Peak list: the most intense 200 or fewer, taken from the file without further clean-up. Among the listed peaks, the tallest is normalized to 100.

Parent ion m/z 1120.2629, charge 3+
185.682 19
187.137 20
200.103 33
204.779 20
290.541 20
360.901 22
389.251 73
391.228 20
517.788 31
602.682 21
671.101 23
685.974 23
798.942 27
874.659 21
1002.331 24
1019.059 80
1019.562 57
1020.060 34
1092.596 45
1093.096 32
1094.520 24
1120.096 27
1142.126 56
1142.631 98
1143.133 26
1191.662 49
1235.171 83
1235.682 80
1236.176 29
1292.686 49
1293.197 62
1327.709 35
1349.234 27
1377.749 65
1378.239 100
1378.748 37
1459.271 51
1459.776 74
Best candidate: ELAQYGLDSVVFPTIEIRPVTGWSVPDLTR
Match confidence: very likely
Molecular formula: C154H240N38O46; Share of listed intensity explained: 80%; Cleavages seen: 12 of 29; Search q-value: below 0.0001; Protein's organism: Chlorobaculum tepidum
Explained peaks:
1378.239 y25^2 M+1
1142.631 y20^2 M+1
1235.171 y22^2
1019.059 y18^2
1235.682 y22^2 M+1
1459.776 y26^2 M+1
389.251 y3
1377.749 y25^2
1293.197 y23^2 M+1
1019.562 y18^2 M+1
1142.126 y20^2
1459.271 y26^2
1292.686 y23^2
1191.662 y21^2
1092.596 y19^2
1378.748 y25^2 M+2
1327.709 y12
1020.060 y18^2 M+2
200.103 int AQ
1093.096 y19^2 M+1
1236.176 y22^2 M+2
1349.234 y24^2
798.942 y14^2
1143.133 y20^2 M+2

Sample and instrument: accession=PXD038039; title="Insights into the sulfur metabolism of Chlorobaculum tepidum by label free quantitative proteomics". In terms of species, the sample is from Chlorobaculum tepidum TLS. Experimental condition: material: whole cell lysate; time: 40 hours post incubation. Digestion protease: trypsin. The data were collected using HCD fragmentation.